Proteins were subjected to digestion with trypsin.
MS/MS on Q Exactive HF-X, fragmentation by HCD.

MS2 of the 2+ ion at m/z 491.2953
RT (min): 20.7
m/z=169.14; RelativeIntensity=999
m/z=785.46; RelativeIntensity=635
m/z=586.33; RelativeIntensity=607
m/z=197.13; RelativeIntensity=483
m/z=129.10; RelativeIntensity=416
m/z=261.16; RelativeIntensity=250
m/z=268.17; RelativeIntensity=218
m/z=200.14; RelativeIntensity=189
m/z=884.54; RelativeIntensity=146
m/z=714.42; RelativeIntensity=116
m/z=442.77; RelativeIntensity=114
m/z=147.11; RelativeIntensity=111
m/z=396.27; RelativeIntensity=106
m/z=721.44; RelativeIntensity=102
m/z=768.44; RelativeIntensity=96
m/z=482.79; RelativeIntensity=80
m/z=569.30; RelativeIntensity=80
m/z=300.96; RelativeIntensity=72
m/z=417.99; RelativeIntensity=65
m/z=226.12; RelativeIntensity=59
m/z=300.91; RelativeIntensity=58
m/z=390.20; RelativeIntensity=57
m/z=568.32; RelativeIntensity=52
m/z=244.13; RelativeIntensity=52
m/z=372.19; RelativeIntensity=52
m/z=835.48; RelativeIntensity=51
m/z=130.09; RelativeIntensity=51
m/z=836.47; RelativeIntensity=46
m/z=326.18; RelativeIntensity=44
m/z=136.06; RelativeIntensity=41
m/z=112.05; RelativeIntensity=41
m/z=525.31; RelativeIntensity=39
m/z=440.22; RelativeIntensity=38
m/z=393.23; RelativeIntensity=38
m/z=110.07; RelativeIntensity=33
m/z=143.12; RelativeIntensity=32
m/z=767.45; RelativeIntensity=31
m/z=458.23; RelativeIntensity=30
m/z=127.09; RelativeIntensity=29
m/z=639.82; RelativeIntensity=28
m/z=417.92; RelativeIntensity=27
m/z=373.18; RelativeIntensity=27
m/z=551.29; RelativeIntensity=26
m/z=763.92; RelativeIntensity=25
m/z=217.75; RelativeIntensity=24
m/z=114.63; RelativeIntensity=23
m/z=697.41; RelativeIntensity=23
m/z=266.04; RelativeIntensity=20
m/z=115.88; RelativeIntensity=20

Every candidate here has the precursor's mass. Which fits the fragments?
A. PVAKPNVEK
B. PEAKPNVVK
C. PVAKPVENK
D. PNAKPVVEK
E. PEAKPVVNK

The answer is C.

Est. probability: 99%
What each peak is: y1-H2O+ at 129.10, y1-NH3+ at 130.09, y1+ at 147.11, a2+ at 169.14, b2+ at 197.13, AK internal at 200.14, y2-NH3+ at 244.13, y2+ at 261.16, b3+ at 268.17, PVE internal at 326.18, y3-H2O+ at 372.19, y3+ at 390.20, y7++ at 393.23, b4+ at 396.27, PVEN internal at 440.22, y8++ at 442.77, p-NH3++ at 482.79, y5-H2O+ at 568.32, y5-NH3+ at 569.30, y5+ at 586.33, y6+ at 714.42, b7+ at 721.44, y7-H2O+ at 767.45, y7-NH3+ at 768.44, y7+ at 785.46, b8+ at 835.48, y8+ at 884.54